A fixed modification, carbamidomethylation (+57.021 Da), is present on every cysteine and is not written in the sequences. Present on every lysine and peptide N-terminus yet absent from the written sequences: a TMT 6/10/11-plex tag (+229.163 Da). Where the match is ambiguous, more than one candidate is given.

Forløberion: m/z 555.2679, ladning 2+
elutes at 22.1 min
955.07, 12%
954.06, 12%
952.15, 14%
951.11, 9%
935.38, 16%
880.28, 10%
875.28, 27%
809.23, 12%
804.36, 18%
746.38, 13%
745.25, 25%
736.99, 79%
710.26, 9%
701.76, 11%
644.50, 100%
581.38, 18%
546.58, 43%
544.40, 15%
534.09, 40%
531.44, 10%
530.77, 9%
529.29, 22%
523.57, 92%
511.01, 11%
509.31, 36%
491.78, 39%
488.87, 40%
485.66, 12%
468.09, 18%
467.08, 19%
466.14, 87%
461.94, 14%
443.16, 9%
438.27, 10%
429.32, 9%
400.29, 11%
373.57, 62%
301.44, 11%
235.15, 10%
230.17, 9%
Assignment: AVEDCMR [almost certain, 99%]
Modified residues: only the fixed ones
Formula: C41[13C]4H77N12[15N]O15S2
Calculated mass: 1108.5208 Da
Cleavages seen: 6 of 6
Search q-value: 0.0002
Protein's organism: Homo sapiens
Precursor neutral mass: 1108.521 Da
Order not fixed by the main ion series: none
Fragment ions: [(400.29, "b(2)"), (466.14, "y(3)"), (467.08, "y(3) iso1"), (529.29, "b(3)"), (546.58, "prec-H2O^2"), (710.26, "y(5)"), (804.36, "b(5)"), (809.23, "y(6)"), (935.38, "b(6)")]

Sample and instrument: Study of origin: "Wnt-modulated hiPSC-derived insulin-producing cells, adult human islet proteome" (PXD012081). In terms of species, the sample is from Homo sapiens. Conditions of this sample: run type: fraction series; material: hiPSC-derived pancreatic endocrine cells and adult pancreatic islets (mixed in TMT pool); extract: basic pH reversed-phase peptide fraction. The protease used was trypsin. MS/MS on Orbitrap Fusion, fragmentation by CID. MS2 resolution: low (0.5 m/z tolerance).